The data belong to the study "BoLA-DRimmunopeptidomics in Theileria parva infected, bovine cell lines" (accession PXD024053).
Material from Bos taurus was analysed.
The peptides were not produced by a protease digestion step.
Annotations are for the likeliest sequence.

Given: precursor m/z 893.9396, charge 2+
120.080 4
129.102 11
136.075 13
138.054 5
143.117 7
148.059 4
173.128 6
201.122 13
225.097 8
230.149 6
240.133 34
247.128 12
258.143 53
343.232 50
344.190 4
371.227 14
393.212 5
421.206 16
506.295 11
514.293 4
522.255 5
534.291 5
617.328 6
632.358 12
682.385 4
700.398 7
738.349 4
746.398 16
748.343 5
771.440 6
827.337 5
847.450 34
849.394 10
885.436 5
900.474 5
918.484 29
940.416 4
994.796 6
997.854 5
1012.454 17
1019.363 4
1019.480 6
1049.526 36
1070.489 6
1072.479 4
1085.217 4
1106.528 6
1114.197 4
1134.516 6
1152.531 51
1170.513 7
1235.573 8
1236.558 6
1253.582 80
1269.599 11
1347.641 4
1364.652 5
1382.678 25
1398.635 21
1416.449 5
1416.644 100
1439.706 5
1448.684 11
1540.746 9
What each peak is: [(136.075, "immonium Y"), (148.059, "y1"), (173.128, "a2"), (201.122, "b2"), (230.149, "a3"), (240.133, "b3-H2O"), (247.128, "y2"), (258.143, "b3"), (343.232, "a4"), (344.190, "int. TNK"), (371.227, "b4"), (421.206, "int. SGIY"), (506.295, "a5"), (534.291, "b5"), (617.328, "b6-H2O"), (632.358, "y6"), (738.349, "b7"), (746.398, "y7"), (847.450, "y8"), (900.474, "y9-H2O"), (918.484, "y9"), (940.416, "b9"), (1049.526, "y10"), (1134.516, "y11-H2O"), (1152.531, "y11"), (1235.573, "y12-H2O"), (1236.558, "y12-NH3"), (1253.582, "y12"), (1364.652, "b13-H2O"), (1382.678, "b13"), (1398.635, "y13-H2O"), (1416.644, "y13"), (1439.706, "b14"), (1540.746, "b15")]
Suggested sequence: ISGIYTCMATNKVGTVE (0.99)
Elemental formula: C76H127N19O26S2
Calculated mass: 1785.8641 Da
Intensity explained: 78%
Bonds covered: 14 of 16
Order not fixed by the main ion series: I1-S2, K12-V13